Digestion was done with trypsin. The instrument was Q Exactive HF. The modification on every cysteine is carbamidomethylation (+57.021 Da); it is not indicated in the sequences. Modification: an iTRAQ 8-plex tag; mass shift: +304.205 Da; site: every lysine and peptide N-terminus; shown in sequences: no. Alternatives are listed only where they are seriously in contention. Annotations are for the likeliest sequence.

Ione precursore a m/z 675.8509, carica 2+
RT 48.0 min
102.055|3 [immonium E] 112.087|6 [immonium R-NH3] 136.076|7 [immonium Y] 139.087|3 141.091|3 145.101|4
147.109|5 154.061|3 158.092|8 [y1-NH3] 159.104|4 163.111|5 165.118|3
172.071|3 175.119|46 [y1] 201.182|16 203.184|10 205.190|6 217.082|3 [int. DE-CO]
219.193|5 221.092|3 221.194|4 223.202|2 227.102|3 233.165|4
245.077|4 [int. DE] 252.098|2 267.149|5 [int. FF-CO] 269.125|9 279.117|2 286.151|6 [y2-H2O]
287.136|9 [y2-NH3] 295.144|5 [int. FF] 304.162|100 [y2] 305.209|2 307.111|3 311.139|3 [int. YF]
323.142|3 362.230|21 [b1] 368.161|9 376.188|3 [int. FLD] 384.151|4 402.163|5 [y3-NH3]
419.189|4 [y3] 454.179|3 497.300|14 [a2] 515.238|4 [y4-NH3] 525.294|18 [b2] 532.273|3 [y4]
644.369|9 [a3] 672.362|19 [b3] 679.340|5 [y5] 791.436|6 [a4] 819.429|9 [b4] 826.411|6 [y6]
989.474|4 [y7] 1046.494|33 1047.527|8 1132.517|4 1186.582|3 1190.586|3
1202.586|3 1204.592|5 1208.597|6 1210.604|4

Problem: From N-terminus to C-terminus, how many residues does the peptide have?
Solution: The peptide is 8 residues long.

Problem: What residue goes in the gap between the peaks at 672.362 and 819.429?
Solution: For a gap of 147.067, the match is phenylalanine (F), with residue mass 147.068.

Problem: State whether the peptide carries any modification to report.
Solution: No modifications to list.

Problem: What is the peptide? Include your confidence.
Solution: GYFFLDER
Conf.: high

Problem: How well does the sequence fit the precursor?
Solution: Error in ppm: -3.7 (calculated m/z 675.8534).

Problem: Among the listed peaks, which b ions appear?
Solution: b1, b2, b3 and b4.

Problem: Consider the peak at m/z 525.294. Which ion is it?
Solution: m/z 525.294 represents b2, namely the first 2 residues (GY), charge 1+.

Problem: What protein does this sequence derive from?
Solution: PDZ and LIM domain protein 4 (PDLIM4, A0A452E8Y9), residues 293 to 300.